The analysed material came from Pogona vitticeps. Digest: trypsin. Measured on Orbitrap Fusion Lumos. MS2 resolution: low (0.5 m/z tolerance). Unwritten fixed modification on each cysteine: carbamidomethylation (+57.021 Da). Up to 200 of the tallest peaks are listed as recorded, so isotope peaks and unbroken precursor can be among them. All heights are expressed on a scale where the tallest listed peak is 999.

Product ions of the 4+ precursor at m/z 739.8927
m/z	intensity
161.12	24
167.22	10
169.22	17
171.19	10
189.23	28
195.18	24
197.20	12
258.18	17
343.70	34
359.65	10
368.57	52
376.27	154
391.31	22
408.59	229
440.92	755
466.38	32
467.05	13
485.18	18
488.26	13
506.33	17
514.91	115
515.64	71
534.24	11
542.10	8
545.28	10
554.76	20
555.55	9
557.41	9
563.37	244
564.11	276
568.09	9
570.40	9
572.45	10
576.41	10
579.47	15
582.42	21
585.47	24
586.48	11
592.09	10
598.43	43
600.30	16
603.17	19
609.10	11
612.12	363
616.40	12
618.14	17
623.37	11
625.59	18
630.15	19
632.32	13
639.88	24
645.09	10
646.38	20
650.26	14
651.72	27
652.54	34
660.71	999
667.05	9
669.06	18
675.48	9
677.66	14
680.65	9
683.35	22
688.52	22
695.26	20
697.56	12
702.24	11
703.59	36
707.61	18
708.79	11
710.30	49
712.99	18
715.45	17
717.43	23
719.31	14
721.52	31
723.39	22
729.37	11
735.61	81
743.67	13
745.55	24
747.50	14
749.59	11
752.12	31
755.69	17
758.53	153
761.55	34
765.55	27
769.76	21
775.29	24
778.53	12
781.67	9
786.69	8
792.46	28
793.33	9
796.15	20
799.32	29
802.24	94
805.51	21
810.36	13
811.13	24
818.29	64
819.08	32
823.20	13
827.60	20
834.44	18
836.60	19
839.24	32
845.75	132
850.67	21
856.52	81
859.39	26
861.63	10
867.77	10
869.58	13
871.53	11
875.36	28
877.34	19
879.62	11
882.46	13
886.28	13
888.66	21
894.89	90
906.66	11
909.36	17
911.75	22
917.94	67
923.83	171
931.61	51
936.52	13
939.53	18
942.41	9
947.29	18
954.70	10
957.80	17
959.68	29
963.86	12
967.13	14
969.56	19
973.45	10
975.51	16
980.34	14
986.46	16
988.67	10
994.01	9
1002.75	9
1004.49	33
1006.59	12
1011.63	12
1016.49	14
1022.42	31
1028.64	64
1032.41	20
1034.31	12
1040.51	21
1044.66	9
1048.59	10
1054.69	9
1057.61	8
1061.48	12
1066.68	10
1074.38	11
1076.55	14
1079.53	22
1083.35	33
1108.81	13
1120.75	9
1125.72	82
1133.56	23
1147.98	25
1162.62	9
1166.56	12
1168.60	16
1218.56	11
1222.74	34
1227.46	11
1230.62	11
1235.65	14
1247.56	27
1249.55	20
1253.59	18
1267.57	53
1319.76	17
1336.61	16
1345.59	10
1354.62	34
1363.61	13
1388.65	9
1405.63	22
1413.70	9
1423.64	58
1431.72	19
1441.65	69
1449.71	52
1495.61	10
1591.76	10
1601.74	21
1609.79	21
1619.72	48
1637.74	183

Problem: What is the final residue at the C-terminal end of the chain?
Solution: R, that is, arginine.

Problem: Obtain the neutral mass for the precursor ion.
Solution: The expression (m/z − 1.00728) × 4 evaluates to 2955.542 Da.

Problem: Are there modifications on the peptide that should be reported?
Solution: No, nothing to report.

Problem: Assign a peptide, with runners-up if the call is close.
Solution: STSDNGTETFKVSSPVPPPPPVPPIRPR
Match probability: 99%
Not ruled out: none

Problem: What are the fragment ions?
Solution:
161.12 a2
189.23 b2
466.38 y8 2+
514.91 y9 2+
563.37 y10 2+
564.11 y16 3+
612.12 y11 2+
660.71 y12 2+
717.43 y6-H2O
721.52 b14 2+
758.53 y14 2+
769.76 b15 2+
775.29 b8-NH3
802.24 y15 2+
845.75 y16 2+
856.52 y24 3+
875.36 b9-H2O
894.89 y17 2+ or y25 3+
923.83 y26 3+
931.61 y8
1022.42 b10-H2O
1028.64 y9
1040.51 b10
1083.35 y20 2+
1125.72 y10
1222.74 y11
1267.57 b12
1354.62 b13
1423.64 b14-H2O
1441.65 b14
1619.72 b16-H2O
1637.74 b16

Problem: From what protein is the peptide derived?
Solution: Sorbin and SH3 domain-containing protein 2 isoform X1 (SORBS2, A0ABM5GIG9), residues 621 to 648.

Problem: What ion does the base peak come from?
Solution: You are looking at y12 2+ at m/z 660.71, which corresponds to the last 12 residues (PPPPPVPPIRPR), charge 2+.